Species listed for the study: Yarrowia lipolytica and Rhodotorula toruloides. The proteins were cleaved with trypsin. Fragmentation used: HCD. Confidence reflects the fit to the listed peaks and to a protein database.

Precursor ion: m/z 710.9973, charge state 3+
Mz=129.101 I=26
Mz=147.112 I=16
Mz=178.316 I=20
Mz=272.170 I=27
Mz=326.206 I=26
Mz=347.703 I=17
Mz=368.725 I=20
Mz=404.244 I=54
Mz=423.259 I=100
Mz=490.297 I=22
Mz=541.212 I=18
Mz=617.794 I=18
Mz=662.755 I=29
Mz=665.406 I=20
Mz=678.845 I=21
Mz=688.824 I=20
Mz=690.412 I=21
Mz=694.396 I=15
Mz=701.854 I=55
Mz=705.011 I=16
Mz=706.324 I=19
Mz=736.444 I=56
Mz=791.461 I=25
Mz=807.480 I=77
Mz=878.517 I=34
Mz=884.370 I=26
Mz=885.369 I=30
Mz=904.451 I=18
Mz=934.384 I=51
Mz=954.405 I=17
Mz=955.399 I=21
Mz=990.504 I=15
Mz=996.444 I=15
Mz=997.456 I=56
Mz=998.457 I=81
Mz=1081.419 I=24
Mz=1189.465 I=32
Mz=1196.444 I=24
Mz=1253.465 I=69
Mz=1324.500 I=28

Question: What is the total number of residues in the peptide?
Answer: It contains 18 residues.

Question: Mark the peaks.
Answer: 147.112 y1+ +K | 706.324 y5+ | 934.384 y6+ +C(nem) | 1081.419 y7+ +M(ox) | 541.212 y7++ | 1196.444 y8+ +D | 1253.465 y9+ +G | 1324.500 y10+ +A | 662.755 y10++ | 665.406 b6+ | 736.444 b7+ +A | 368.725 b7++ | 807.480 b8+ +A | 404.244 b8++ | 878.517 b9+ +A | 129.101 y1-H2O+ | 1189.465 y9-CH4SO+ | 884.370 b15-NH3++

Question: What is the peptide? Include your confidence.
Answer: LNRLPAAAAGDM(ox)C(nem)MC(nem)TVK, probability 0.98

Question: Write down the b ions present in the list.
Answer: b6, b7, b8 and b9.